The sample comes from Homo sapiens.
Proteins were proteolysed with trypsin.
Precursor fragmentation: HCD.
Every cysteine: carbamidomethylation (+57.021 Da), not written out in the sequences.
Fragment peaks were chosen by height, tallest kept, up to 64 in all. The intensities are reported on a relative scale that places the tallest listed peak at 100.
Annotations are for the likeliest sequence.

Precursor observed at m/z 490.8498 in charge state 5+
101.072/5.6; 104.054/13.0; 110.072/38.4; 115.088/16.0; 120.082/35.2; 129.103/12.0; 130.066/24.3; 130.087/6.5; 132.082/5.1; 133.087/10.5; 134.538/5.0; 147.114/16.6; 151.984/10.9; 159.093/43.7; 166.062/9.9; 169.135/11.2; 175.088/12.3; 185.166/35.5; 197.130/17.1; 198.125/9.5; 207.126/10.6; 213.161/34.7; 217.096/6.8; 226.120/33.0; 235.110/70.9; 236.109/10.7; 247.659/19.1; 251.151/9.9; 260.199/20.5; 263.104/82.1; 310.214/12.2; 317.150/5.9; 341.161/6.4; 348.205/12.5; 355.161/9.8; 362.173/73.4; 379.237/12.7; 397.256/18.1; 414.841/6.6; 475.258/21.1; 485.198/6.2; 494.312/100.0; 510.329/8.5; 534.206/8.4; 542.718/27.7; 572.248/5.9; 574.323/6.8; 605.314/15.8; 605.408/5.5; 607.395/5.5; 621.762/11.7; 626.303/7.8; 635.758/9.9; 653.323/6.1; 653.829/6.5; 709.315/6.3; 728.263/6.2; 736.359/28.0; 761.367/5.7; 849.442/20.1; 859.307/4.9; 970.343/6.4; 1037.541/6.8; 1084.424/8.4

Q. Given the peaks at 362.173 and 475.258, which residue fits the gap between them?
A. The residue mass of leucine or isoleucine (L/I) is 113.084, which matches the gap of 113.085.

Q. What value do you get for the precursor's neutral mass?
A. Taking the proton mass 1.00728 off the m/z and then multiplying by 5 gives 2449.213 Da.

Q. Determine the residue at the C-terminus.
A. The residue is lysine (K).

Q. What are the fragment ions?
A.
147.114	y1 +K
260.199	y2 +L
397.256	y3 +H
494.312	y4 +P
247.659	y4 2+
607.395	y5 +I
1037.541	y8 +EDW
653.323	y10 2+ +HM
626.303	y15 3+
263.104	b2 +DF
362.173	b3 +V
475.258	b4 +L
574.323	b5 +V
129.103	y1-H2O
130.087	y1-NH3
235.110	a2
169.135	int(VP-CO)
185.166	int(VL-CO)
197.130	int(VP)
198.125	int(PQ-CO)
213.161	int(VL)
226.120	int(PQ)
251.151	int(HL)
310.214	int(LVP)
348.205	int(IPH)
709.315	int(PQMSQH)
101.072	Q immonium
104.054	M immonium
110.072	H immonium
120.082	F immonium
159.093	W immonium
653.829	y10 2+ isotope

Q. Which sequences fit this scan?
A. DFVLVPQMSQHMEDWIPHLK
Est. probability: 0.99
Probably co-isolated: ISLPVILMDETLK (3+), giving b5 510.329, y5 605.314, y6 736.359, y7 849.442